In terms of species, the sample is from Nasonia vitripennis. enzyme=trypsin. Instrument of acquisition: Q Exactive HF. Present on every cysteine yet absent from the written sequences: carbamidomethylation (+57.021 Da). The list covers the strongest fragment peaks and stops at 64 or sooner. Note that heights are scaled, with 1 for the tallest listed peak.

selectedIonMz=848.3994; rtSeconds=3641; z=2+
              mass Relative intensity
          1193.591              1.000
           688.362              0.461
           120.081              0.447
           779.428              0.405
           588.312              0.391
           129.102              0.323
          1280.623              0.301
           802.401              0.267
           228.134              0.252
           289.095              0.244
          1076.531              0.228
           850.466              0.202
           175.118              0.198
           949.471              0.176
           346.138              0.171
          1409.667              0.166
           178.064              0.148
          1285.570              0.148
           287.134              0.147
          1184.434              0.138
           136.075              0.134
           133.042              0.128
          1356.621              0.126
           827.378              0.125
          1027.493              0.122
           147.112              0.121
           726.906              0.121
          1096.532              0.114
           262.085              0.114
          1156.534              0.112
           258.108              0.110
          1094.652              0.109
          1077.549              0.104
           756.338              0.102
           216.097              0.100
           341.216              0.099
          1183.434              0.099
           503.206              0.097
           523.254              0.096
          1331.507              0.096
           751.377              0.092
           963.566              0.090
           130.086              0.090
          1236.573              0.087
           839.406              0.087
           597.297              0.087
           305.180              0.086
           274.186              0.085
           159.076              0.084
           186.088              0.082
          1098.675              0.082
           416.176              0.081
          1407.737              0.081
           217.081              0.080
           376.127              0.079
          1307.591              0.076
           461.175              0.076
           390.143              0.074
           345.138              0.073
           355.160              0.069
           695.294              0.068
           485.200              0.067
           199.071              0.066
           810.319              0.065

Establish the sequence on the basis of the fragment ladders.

A precursor at m/z 848.3994 with charge 2+ means a neutral mass of 1694.784 Da.

y ions read from the C-terminal end; the starting point is water plus a proton (19.018):
y1 175.118: +156.100 = R
y2 274.186: +99.068 = V
y? 688.362: +414.176 = a stretch that the mass alone does not identify
y? 802.401: +114.039 = N
y? 949.471: +147.070 = F
y? 1096.532: +147.061 = F
y? 1193.591: +97.059 = P
y? 1280.623: +87.032 = S
y? 1409.667: +129.044 = E
Last y ion to whole peptide (MH+): 286.12 = a stretch that the mass alone does not identify

The b series is read from the N-terminus and starts from a proton (1.007):
b2 159.076: +158.069 = a gap that may be A + S, or G + T (this step gives no order)
b3 287.134: +128.058 = Q
b4 416.176: +129.042 = E
b5 503.206: +87.030 = S

These steps get as far as [158.069]QESPFFN[414.176]VR, leaving the gaps open.

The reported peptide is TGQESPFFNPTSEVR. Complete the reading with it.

The gap of 158.069 is TG, calculated 158.069.
The gap of 414.176 is PTSE, calculated 414.175.
Peptide mass: 1694.790 Da (calculated).

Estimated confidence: 0.99
Labelled peaks:
immonium F 120.08
b2 159.08
y1 175.12
y2 274.19
b3 287.13
internal-QES 345.14
b4 416.18
b5-H2O 485.20
b5 503.21
y10²⁺ 597.30
y6 688.36
y7 802.40
y8 949.47
y9 1096.53
y10 1193.59
y11 1280.62
y12 1409.67
Further peaks fit a co-eluting peptide: TCQACPDIYPWTGK (2+, m/z 848.88): y1 147.11, b2 262.09, y3 305.18, b3 390.14, y5 588.31, y6 751.38, y9 1076.53, y10 1236.57